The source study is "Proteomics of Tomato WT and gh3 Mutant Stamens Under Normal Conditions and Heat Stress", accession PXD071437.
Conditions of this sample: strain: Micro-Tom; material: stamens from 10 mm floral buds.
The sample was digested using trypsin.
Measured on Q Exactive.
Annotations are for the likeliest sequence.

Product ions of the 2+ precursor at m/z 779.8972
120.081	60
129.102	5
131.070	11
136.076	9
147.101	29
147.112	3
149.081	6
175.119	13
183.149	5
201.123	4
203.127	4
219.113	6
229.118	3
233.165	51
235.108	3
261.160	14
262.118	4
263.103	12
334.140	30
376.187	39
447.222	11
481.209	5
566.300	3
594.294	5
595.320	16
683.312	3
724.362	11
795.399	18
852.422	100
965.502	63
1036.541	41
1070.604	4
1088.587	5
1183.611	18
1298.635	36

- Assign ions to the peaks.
  - 120.081: Imm-F
- 136.076: Imm-Y
- 175.119: y1
- 201.123: internal ID-CO
- 219.113: internal FA
- 229.118: internal ID
- 233.165: a2
- 235.108: internal DF-CO
- 261.160: b2
- 263.103: internal DF
- 334.140: internal DFA
- 376.187: b3
- 447.222: internal IDFA
- 566.300: a5
- 594.294: b5
- 595.320: y5
- 724.362: y6
- 795.399: y7
- 852.422: y8
- 965.502: y9
- 1036.541: y10
- 1183.611: y11
- 1298.635: y12

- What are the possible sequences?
  FIDFAIGAESGYIR, 99%

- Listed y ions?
  y1, y5, y6, y7, y8, y9, y10, y11 and y12.

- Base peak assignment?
  m/z 852.422 is assigned as y8, that is, the last 8 residues (GAESGYIR), charge 1+.

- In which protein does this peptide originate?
  La protein 1 (LOC101259467, A0A3Q7HPT6), residues 371 to 384.

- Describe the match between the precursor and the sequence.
  Expected m/z 779.8986; deviation -1.9 ppm.